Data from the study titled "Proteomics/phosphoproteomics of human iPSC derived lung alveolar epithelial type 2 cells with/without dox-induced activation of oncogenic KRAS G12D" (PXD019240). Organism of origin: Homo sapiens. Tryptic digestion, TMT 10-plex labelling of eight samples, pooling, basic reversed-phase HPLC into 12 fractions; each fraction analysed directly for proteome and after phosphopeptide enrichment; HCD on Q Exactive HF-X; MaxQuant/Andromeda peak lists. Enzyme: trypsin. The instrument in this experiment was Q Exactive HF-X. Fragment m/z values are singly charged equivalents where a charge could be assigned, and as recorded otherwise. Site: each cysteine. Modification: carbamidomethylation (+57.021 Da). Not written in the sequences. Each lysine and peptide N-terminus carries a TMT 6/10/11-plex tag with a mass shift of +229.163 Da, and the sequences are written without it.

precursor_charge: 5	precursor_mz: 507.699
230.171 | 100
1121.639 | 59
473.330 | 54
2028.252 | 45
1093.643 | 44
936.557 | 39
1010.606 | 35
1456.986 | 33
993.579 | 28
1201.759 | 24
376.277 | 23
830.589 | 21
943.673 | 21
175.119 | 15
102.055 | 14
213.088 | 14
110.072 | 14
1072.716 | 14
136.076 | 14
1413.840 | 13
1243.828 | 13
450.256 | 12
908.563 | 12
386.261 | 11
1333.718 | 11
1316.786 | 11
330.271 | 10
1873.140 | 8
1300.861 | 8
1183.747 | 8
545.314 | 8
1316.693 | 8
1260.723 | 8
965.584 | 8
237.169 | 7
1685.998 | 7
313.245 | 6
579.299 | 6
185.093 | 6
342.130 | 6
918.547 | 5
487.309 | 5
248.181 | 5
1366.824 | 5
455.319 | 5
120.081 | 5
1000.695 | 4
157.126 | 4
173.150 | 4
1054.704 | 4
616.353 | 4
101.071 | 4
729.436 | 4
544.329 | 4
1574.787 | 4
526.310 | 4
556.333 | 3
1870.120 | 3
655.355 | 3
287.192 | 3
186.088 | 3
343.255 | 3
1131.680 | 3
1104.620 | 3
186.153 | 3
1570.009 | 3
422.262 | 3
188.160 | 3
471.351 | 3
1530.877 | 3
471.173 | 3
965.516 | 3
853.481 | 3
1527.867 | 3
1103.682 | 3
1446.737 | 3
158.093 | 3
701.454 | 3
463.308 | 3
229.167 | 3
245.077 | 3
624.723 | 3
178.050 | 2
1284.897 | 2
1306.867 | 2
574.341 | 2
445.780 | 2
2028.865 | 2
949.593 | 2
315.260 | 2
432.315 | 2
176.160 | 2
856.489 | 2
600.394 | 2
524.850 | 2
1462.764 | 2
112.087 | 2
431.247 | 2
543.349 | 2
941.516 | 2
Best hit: GYEKGQPDEELKPK
Estimated confidence: very strong
Other contenders: none found
Modifications: only the fixed ones
Formula: C103[13C]16H192N22[15N]4O33
Bond coverage: 13 of 13
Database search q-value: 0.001
Organism: Homo sapiens
Measured neutral mass: 2533.459 Da
Interpreted peaks: {"immonium Q": 101.071, "immonium E": 102.055, "immonium Y": 136.076, "GQ-CO internal": 158.093, "PD-CO internal": 185.093, "GQ internal": 186.088, "PD internal": 213.088, "intact tag": 230.171, "y2++": 237.169, "DE internal": 245.077, "b1": 287.192, "PDE internal": 342.130, "y1": 376.277, "a2": 422.262, "b2": 450.256, "y2-H2O": 455.319, "PDEE internal": 471.173, "LK internal": 471.351, "y2": 473.330, "EK internal": 487.309, "KGQ internal": 543.349, "EKG internal": 544.329, "b3": 579.299, "ELK internal": 600.394, "EELK internal": 729.436, "y3": 830.589, "a4": 908.563, "b4-H2O": 918.547, "b4": 936.557, "PDEELK internal": 941.516, "y4": 943.673, "a5": 965.584, "b5": 993.579, "y5-H2O": 1054.704, "y5": 1072.716, "a6": 1093.643, "b6-NH3": 1104.620, "b6": 1121.639, "y6-H2O": 1183.747, "y6": 1201.759, "b8-NH3": 1316.693, "y7": 1316.786, "b8": 1333.718, "y8": 1413.840, "b9": 1462.764, "b10-NH3": 1574.787}